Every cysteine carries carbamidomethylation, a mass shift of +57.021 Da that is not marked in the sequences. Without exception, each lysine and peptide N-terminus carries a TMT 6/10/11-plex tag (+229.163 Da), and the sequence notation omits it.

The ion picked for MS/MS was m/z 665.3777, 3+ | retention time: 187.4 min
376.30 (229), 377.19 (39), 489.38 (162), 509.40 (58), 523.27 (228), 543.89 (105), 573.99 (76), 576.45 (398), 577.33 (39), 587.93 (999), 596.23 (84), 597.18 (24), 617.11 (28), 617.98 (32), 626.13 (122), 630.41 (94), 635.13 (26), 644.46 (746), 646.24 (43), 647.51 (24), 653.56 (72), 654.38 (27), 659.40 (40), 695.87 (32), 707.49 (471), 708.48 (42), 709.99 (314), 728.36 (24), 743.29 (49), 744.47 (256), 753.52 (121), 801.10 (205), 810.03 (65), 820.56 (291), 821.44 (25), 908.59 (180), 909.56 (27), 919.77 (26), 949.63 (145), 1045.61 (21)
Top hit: FVSTPFHEIMSLK - high
PTMs: only the fixed ones
Formula: C88[13C]8H150N18[15N]2O23S
Intensity explained: 84%
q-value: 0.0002
Organism: Homo sapiens
Order not fixed by the main ion series: F1-F6
Annotated peaks:
587.93,b8^2
644.46,b9^2
707.49,y4
576.45,y3
709.99,b10^2
820.56,y5
744.47,b11-H2O^2 or b5-NH3
376.30,y1
523.27,b7^2
801.10,b12-H2O^2 or y12-NH3^2
908.59,b6
489.38,y2
949.63,y6
753.52,b11^2
543.89,y7^2
708.48,y4+i
577.33,y3+i
909.56,b6+i
821.44,y5+i
1045.61,b7

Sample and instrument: Taxonomy: Homo sapiens. Digestion was done with trypsin. Tandem mass spectra were obtained on Orbitrap Fusion Lumos by means of CID fragmentation. Low-resolution MS/MS; allow 0.5 m/z on fragment masses.